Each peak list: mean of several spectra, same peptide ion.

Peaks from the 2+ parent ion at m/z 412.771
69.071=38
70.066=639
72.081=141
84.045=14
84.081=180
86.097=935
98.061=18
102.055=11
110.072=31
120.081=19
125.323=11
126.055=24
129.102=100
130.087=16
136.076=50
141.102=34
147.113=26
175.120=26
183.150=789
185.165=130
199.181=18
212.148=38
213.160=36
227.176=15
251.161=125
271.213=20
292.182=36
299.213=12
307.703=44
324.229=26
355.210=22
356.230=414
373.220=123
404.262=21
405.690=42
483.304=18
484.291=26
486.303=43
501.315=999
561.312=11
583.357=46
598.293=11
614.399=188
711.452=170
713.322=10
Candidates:
1. IPLPTRK, near certain, 99%
PTMs: none
Formula: C38H69N11O9
Bonds covered: 5 of 6
Order not fixed by the main ion series: T5-R6
Ion assignments:
147.113  y1
404.262  y3
501.315  y4
251.161  y4^2
614.399  y5
307.703  y5^2
711.452  y6
356.230  y6^2
324.229  b3
129.102  y1-H2O
130.087  y1-NH3
483.304  y4-H2O
484.291  y4-NH3
183.150  a2
355.210  int. PTR
70.066  P immonium
84.081  K-NH3 immonium
86.097  L/I immonium

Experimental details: Material from Escherichia coli was analysed. Dissociation method: HCD.